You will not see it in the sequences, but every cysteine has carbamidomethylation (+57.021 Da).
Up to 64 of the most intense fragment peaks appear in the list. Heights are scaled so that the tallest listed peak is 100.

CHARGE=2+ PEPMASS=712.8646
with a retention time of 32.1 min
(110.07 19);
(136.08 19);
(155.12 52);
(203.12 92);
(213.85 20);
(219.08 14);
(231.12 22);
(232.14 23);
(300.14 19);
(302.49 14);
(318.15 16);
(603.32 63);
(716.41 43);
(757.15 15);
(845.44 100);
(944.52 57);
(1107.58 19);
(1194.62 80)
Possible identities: {"VMSYVEIGKGEGR": "near certain, 99%"}
Chemical formula: C61H101N17O20S | Precursor mass error: +1.2 ppm | Precursor neutral mass: 1423.715 Da
Identified fragments: imm Y (136.08); a2 (203.12); int MS (219.08); b2 (231.12); y2 (232.14); b3-18 (300.14); b3 (318.15); y6 (603.32); y7 (716.41); y8 (845.44); y9 (944.52); y10 (1107.58); y11 (1194.62)

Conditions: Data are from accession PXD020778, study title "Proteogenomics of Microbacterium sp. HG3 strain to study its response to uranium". The sample material stems from Microbacterium sp. Conditions of this sample: strain: HG3. Proteins were subjected to digestion with trypsin. Measured on Q Exactive HF.